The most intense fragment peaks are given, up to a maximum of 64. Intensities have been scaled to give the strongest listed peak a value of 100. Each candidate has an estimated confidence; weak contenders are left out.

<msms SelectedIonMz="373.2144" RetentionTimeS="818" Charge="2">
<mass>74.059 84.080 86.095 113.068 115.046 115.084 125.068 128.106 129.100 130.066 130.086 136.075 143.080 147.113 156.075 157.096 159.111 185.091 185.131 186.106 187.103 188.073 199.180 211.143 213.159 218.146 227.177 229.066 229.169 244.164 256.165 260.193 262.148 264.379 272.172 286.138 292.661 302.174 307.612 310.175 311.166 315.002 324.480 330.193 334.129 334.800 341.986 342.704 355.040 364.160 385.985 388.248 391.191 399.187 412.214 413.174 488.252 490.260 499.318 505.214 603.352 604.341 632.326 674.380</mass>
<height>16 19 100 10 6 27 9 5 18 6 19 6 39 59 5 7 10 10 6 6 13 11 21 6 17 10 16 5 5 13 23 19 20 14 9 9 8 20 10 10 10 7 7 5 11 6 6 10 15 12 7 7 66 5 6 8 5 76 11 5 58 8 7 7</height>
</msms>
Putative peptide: AALVESR
Estimated probability: 95%
Calculated mass: 744.4130 Da | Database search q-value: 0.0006 | Protein match: t-SNARE coiled-coil homology domain-containing protein (L484_017760, W9R3D5) | Stretches of unproven order: S6-R7
Explained peaks: Imm-L/I (86.095); a2 (115.084); b2 (143.080); int(LV) (213.159); b3 (256.165); y2 (262.148); y5²⁺ (302.174); y3 (391.191); y4 (490.260); y5 (603.352); y6 (674.380)

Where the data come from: The sample under study is from Morus alba. Sample conditions: material: suspension culture cells; extract: total protein, phenol extraction, tryptic digest. Digestion was done with trypsin. The instrument in this experiment was 6550 iFunnel Q-TOF LC/MS; ions were fragmented by CID.